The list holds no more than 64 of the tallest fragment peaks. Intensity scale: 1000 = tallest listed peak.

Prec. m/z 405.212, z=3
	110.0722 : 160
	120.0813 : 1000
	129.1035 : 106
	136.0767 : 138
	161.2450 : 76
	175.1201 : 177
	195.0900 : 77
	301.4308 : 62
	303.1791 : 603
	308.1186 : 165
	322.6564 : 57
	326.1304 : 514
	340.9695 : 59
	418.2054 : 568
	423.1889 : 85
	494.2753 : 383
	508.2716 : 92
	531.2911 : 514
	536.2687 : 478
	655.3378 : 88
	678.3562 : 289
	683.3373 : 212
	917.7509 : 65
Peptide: HGMPLFLDGAR
Est. probability: 99%
Modified residues: none
Formula: C54H84N16O14S
Calculated mass: 1212.6074 Da
Cleavages seen: 7 of 10
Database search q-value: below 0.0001
Taxon: Acididesulfobacillus acetoxydans
Precursor neutral mass: 1212.614 Da
Annotated peaks: 120.08 = immonium F, 303.18 = y3, 418.21 = y4, 326.13 = b3, 531.29 = y5, 536.27 = b5, 678.36 = y6, 683.34 = b6, 175.12 = y1, 308.12 = b3-H2O, 110.07 = immonium H, 508.27 = a5, 655.34 = a6, 195.09 = b2

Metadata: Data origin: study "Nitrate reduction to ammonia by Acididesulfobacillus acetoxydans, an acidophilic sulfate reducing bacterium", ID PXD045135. organism=Acididesulfobacillus acetoxydans. The proteins underwent trypsin digestion. Instrument: Orbitrap Exploris 480, HCD.